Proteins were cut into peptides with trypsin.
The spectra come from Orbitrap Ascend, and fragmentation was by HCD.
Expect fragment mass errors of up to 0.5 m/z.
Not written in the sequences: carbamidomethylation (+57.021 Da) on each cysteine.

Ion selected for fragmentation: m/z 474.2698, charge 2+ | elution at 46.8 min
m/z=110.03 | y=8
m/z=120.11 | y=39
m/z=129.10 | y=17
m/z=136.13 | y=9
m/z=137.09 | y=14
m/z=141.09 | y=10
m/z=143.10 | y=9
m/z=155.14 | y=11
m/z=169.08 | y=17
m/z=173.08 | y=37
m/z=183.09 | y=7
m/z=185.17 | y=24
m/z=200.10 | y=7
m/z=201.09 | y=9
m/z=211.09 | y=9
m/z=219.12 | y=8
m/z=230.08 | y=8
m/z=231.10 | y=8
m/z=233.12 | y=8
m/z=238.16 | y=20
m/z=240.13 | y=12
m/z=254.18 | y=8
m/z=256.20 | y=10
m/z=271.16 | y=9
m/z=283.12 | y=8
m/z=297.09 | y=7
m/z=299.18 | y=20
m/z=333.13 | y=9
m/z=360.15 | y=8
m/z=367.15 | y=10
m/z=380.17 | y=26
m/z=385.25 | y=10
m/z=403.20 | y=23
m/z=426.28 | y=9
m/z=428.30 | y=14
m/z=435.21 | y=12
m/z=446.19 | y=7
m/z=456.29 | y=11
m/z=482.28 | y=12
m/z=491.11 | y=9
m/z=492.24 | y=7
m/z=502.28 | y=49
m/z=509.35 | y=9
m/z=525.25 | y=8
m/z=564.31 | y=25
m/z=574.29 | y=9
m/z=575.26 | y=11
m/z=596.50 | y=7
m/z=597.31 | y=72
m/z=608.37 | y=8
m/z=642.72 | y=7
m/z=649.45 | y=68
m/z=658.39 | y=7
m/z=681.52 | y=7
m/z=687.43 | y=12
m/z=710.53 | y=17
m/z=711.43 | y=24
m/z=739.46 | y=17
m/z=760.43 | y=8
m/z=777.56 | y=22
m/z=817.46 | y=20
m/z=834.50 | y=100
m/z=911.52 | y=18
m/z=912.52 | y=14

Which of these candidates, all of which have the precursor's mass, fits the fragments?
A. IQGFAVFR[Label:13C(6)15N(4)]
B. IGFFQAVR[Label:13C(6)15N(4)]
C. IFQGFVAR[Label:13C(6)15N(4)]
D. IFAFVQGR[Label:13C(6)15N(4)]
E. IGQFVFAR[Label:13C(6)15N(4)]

E; IGQFVFAR[Label:13C(6)15N(4)]. Count the b and y ions that match: 6 for A, 3 for B, 6 for C, 3 for D and 9 for E.

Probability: 0.99
Labelled peaks:
mz,ion
185.17,y1
256.20,y2
403.20,y3
502.28,y4
649.45,y5
777.56,y6
834.50,y7
299.18,b3
446.19,b4
238.16,y2-H2O
385.25,y3-H2O
760.43,y6-NH3
817.46,y7-NH3
428.30,b4-H2O
143.10,a2
271.16,a3
120.11,Imm-F